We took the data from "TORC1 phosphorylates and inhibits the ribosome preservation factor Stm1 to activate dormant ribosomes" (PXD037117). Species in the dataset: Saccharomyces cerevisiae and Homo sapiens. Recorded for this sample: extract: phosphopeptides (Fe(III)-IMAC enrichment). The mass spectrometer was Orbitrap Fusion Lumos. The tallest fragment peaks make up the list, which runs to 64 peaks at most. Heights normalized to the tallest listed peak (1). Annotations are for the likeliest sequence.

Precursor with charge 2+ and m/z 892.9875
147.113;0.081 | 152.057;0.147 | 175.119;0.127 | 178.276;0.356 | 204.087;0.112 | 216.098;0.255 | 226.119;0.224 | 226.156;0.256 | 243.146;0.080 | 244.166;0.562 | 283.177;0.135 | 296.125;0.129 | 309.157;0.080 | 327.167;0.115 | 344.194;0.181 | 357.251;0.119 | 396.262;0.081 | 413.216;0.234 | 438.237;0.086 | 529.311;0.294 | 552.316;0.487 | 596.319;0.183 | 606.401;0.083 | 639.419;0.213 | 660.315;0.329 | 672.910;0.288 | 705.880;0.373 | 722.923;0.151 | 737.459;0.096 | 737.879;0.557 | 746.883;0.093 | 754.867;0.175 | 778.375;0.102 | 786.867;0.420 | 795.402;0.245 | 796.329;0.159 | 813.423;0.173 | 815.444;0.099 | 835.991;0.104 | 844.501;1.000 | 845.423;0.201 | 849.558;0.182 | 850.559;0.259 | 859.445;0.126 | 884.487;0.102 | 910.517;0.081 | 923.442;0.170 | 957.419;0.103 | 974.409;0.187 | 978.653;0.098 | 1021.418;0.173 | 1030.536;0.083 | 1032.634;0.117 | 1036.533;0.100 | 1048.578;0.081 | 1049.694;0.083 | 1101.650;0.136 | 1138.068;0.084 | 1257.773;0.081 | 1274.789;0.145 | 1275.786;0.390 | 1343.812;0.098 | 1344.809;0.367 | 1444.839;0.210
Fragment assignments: 244.166 (y2+), 226.156 (y2-H2O+), 216.098 (b2+), 413.216 (b4-H3PO4+), 639.419 (y6+), 849.558 (y8+), 344.194 (b3+), 1274.789 (y12+), 283.177 (int PGK), 357.251 (y3+), 327.167 (b3-NH3+), 1343.812 (y13-H3PO4+), 606.401 (int PLPGKL), 396.262 (int LPGK), 147.113 (y1+), 1048.578 (b10-H3PO4+)
Candidate sequences:
#1 TNKS[Phospho]PEAKPLPGKLPK | 0.99
Mods: phosphorylation on S4; Formula: C77H134N21O25P; Theoretical neutral mass: 1783.9597 Da; Error: +0.4 ppm; Matched intensity: 22%; Stretches of unproven order: T1-N2, P5-K8, P9-L10, P11-K13